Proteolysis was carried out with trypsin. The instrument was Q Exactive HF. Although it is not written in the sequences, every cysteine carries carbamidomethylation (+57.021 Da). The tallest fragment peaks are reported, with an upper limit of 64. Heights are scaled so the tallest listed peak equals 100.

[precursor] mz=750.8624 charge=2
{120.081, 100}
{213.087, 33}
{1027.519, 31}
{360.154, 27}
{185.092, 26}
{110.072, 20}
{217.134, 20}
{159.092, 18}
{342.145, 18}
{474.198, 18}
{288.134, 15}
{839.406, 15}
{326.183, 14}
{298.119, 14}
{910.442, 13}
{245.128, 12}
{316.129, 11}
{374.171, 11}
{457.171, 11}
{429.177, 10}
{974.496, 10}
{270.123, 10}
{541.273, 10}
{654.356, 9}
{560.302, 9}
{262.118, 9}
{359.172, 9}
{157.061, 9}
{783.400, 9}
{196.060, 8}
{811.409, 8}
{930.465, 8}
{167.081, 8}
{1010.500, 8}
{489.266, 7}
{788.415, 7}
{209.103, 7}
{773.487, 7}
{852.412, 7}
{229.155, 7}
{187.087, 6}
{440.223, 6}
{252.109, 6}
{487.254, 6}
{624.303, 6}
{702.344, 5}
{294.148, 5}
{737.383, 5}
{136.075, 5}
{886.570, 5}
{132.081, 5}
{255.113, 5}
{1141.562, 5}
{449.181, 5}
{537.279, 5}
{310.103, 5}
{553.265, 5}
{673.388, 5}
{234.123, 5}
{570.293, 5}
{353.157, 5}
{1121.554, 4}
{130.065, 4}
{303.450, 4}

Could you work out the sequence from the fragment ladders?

Given a precursor m/z of 750.8624 and a charge of 2+, the neutral mass equals 1499.710 Da.

Stepping through the y ions from the C-terminus, beginning from water plus a proton (19.018):
y? 326.183: +307.165 = a gap, not read here
y? 440.223: +114.040 = N
y? 541.273: +101.050 = T
y? 654.356: +113.083 = L/I
y? 783.400: +129.044 = E
y? 930.465: +147.065 = F
y? 1027.519: +97.054 = P
y? 1141.562: +114.043 = N
From the end of the y ladder to the whole peptide (MH+): 359.16 = a gap, not read here

b series, reading in from the N-terminus, initial value a proton (1.007):
b2 213.087: +212.080 = a mass that would fit D + P
b3 360.154: +147.067 = F
b4 474.198: +114.044 = N

From these steps alone: {212.080}FNPFELTN{307.165}. L = Leu or Ile.

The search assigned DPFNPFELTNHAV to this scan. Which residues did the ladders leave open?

Gap 212.080 -> DP (212.080)
Gap 307.165 -> HAV (307.164)
The peptide's calculated mass is 1499.704 Da.

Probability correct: 99%
Labelled peaks:
- 326.183: y3
- 440.223: y4
- 541.273: y5
- 654.356: y6
- 783.400: y7
- 930.465: y8
- 1027.519: y9
- 1141.562: y10
- 213.087: b2
- 360.154: b3
- 474.198: b4
- 1010.500: y9-NH3
- 342.145: b3-H2O
- 457.171: b4-NH3
- 185.092: a2
- 209.103: internal HA
- 217.134: internal PF-CO
- 234.123: internal FN-CO
- 245.128: internal PF
- 252.109: internal NH
- 262.118: internal FN
- 353.157: internal TNH
- 359.172: internal PFN
- 374.171: internal PFE
- 487.254: internal PFEL
- 702.344: internal PFELTN
- 110.072: imm H
- 120.081: imm F